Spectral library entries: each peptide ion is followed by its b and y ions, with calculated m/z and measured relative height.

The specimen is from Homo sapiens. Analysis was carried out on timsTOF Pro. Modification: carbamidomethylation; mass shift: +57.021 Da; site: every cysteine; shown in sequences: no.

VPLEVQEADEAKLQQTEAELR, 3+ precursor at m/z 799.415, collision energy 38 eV
417.25  0.274 = y3
439.26  0.305 = b4
488.28  0.521 = y4
538.32  0.284 = b5
608.34  0.637 = y10++
643.86  0.205 = y11++
666.38  0.474 = b6
708.38  0.500 = y12++
711.88  0.184 = b13++
718.37  0.342 = y6
795.42  0.316 = b7
801.41  0.537 = y14++
846.43  0.505 = y7
865.93  0.500 = y15++
929.96  1.000 = y16++
974.49  0.211 = y8
979.49  0.332 = y17++
981.49  0.290 = b9
1044.02  0.432 = y18++
1087.57  0.168 = y9
1110.53  0.400 = b10
1181.57  0.295 = b11
1215.67  0.300 = y10

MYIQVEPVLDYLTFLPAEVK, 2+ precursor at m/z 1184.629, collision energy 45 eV
446.26  0.539 = y4
536.25  0.469 = b4
543.31  1.000 = y5
635.32  0.574 = b5
656.40  0.400 = y6
764.36  0.644 = b6
803.47  0.426 = y7
904.51  0.696 = y8
960.49  0.400 = b8
1073.57  0.330 = b9

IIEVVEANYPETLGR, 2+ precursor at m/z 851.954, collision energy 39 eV
227.18  0.486 = b2
356.22  0.486 = b3
455.29  0.697 = b4
554.35  1.000 = b5
672.37  0.725 = y6
683.40  0.358 = b6
835.43  0.504 = y7
949.47  0.899 = y8
1020.51  0.449 = y9
1031.54  0.578 = b9
1149.55  0.862 = y10
1248.62  0.578 = y11
1347.69  0.707 = y12

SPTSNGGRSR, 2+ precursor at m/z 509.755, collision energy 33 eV
532.30  0.514 = y5
601.26  0.786 = b7
757.36  1.000 = b8
834.42  0.814 = y8
931.47  0.686 = y9

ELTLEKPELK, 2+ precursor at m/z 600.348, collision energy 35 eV
486.29  0.969 = y4
614.39  0.698 = y5
743.43  0.656 = y6
811.46  0.625 = b7
856.51  0.667 = y7
957.56  0.781 = y8
1070.65  1.000 = y9

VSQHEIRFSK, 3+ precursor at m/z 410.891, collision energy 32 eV
234.14  0.639 = y2
315.17  0.672 = b3
381.21  0.459 = y3
425.73  0.942 = b7++
537.31  0.828 = y4
566.30  1.000 = y9++
850.45  0.664 = b7

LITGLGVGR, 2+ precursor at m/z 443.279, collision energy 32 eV
388.23  0.495 = y4
501.31  0.294 = y5
558.34  0.271 = y6
659.38  1.000 = y7
772.47  0.327 = y8

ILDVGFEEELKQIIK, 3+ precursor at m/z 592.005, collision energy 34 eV
260.20  0.568 = y2
501.34  0.232 = y4
565.33  0.781 = y9++
629.43  0.323 = y5
667.37  0.658 = y11++
716.91  0.632 = y12++
742.52  0.258 = y6
774.40  1.000 = b7
774.42  0.671 = y13++
871.56  0.716 = y7
1000.60  0.129 = y8
1129.65  0.129 = y9
1514.81  0.058 = b13

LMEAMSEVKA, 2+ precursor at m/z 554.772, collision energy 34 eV
317.22  0.390 = y3
533.29  0.263 = y5
664.33  0.788 = y6
735.37  1.000 = y7
792.33  0.356 = b7
864.41  0.203 = y8
891.40  0.076 = b8
995.45  0.297 = y9

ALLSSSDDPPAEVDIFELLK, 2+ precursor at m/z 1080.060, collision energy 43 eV
298.21  1.000 = b3
373.28  0.606 = y3
385.24  0.962 = b4
472.28  0.992 = b5
502.32  0.674 = y4
649.39  0.515 = y5
674.34  0.576 = b7
789.36  0.614 = b8
877.50  0.447 = y7
886.42  0.159 = b9
976.57  0.348 = y8
1054.51  0.265 = b11
1105.61  0.712 = y9
1183.55  0.977 = b12
1273.70  0.583 = y11
1282.62  0.250 = b13
1370.76  0.508 = y12
1485.78  0.599 = y13

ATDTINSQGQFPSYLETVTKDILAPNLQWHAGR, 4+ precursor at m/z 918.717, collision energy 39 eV
389.17  0.528 = b4
434.23  0.603 = y7++
502.25  0.137 = b5
539.78  0.633 = y9++
575.30  0.665 = y10++
616.29  0.329 = b6
626.32  0.323 = y5
754.37  0.273 = y6
831.38  0.385 = b8
867.46  0.236 = y7
888.41  0.292 = b9
981.50  0.267 = y8
1078.55  0.348 = y9
1205.59  1.000 = b22++